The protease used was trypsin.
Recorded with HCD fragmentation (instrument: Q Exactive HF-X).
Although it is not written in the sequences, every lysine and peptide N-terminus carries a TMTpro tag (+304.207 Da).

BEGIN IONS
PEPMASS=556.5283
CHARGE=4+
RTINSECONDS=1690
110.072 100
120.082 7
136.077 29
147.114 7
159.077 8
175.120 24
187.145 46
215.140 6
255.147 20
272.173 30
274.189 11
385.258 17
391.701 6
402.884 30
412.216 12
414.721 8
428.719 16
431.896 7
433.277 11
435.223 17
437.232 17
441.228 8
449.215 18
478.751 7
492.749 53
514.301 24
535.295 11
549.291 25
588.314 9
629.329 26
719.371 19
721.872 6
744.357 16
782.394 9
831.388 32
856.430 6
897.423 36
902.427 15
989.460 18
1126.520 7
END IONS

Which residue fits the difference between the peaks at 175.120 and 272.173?
A residue mass of 97.053, that of proline (P), matches the observed gap of 97.053.

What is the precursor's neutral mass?
The calculation (m/z − 1.00728) × 4 returns 2222.084 Da.

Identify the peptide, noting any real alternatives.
{"QGGGDHQIHSASDDEIPR": 0.99}

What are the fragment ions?
* 110.072 = imm. H
* 492.749 = b7^2
* 831.388 = y7
* 272.173 = y2
* 629.329 = y5
* 549.291 = b8^2
* 514.301 = y4
* 175.120 = y1
* 255.147 = y2-NH3
* 719.371 = b5
* 989.460 = y9
* 385.258 = y3
* 428.719 = b6^2
* 744.357 = y6
* 902.427 = y8
* 412.216 = b9^3
* 433.277 = b1
* 441.228 = b10^3
* 159.077 = internal SA
* 1126.520 = y10
* 856.430 = b6

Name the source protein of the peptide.
BTB/POZ domain-containing protein 8 (Btbd8, D3YUB6), residues 1286 to 1303 (shared; other genes: 1).

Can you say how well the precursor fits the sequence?
Calculated m/z 556.5232 implies an error of +9.2 ppm.

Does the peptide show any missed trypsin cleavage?
Count: 0.

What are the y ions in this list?
y1, y2, y3, y4, y5, y6, y7, y8, y9 and y10.